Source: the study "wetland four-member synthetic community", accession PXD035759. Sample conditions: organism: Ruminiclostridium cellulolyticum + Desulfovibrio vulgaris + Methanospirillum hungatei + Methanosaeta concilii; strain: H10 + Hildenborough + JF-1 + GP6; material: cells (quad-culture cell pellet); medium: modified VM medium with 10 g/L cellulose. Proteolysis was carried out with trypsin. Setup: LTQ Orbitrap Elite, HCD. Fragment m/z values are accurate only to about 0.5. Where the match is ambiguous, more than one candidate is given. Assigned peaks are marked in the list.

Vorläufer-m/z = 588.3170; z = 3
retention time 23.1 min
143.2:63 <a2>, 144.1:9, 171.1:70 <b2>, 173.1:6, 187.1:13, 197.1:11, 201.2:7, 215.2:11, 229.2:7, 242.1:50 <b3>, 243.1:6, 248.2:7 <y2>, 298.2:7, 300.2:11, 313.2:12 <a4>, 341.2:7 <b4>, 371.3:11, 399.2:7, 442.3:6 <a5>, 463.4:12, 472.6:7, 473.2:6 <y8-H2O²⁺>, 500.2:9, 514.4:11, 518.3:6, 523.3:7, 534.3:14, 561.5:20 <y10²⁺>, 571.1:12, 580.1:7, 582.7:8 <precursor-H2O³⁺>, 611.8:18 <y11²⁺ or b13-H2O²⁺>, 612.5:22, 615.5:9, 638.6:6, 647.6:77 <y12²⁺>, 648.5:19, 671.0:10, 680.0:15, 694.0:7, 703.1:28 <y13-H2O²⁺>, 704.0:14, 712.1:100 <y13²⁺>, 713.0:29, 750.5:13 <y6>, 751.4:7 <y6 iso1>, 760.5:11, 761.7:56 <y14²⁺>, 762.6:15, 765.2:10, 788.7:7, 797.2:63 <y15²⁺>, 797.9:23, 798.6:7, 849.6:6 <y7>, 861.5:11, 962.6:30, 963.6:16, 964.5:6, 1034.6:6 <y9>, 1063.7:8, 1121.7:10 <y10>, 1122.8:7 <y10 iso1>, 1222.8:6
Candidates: {"GLAVEATSANVNIM(+15.99)KTK": 0.99}
Modified residues: oxidation on M14
Theoretical neutral mass: 1761.9295 Da
Matched intensity: 57%
Backbone bonds with an ion: 9 of 16
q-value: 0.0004
Source protein: Large ribosomal subunit protein bL9 (rplI, B8I4B5)
Location: 34-50
Organism: Ruminiclostridium cellulolyticum
Measured neutral mass: 1761.929 Da